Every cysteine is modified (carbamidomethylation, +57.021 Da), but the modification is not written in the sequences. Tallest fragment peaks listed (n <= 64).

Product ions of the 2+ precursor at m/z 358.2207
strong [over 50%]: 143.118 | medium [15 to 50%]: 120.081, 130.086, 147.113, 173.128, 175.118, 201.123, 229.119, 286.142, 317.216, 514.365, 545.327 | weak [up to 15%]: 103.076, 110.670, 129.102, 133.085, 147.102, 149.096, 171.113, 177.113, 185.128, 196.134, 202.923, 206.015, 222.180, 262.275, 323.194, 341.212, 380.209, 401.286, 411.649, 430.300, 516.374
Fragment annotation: y1-H2O 129.102 | y1-NH3 130.086 | a2 143.118 | y1 147.113 | b2 171.113 | int. ID-CO 201.123 | int. ID 229.119 | b3 286.142 | y3 317.216 | y4 430.300 | y5 545.327
Interpretation: GIDIGIK (confidence 0.95)
PTMs: none | Elemental formula: C32H58N8O10 | Precursor error: -1.0 ppm | Share of listed intensity explained: 55% | Protein: Putative 4-hydroxy-4-methyl-2-oxoglutarate aldolase (rraA, P9WGY3) | Order taken from the database: G1-I2, G5-I6

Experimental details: The material is from Mycobacterium tuberculosis. Digestion was done with trypsin. Recorded on Q Exactive.